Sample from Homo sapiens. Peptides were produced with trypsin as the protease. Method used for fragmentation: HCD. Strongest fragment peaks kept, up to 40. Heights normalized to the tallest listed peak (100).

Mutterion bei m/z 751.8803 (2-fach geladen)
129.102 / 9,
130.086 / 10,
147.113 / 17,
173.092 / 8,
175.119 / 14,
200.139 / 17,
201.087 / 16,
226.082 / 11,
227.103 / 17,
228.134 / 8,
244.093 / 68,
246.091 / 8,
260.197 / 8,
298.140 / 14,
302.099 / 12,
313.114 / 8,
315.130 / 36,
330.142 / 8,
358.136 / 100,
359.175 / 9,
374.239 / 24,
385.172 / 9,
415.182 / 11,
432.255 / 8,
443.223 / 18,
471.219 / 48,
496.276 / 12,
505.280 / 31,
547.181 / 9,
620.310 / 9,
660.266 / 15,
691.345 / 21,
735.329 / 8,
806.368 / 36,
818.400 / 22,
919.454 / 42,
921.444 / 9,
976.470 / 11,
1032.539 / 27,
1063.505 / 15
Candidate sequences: {"(carb)-AENLLLDADMNIK": "almost certain, 99%"}
Mods: carbamylation on the N-terminus
Elemental formula: C63H107N17O23S
Error: +0.9 ppm
Precursor neutral mass: 1501.746 Da
Residues whose order the peaks leave open: A1-E2
Assigned peaks: 129.102 y1-H2O, 130.086 y1-NH3, 147.113 y1, 200.139 internal NL-CO, 226.082 b2-H2O, 228.134 internal NL, 244.093 b2, 246.091 internal MN, 260.197 y2, 302.099 internal DAD, 330.142 a3, 358.136 b3, 359.175 internal MNI, 374.239 y3, 415.182 internal LDAD, 443.223 a4, 471.219 b4, 505.280 y4, 620.310 y5, 691.345 y6, 806.368 y7, 919.454 y8, 1032.539 y9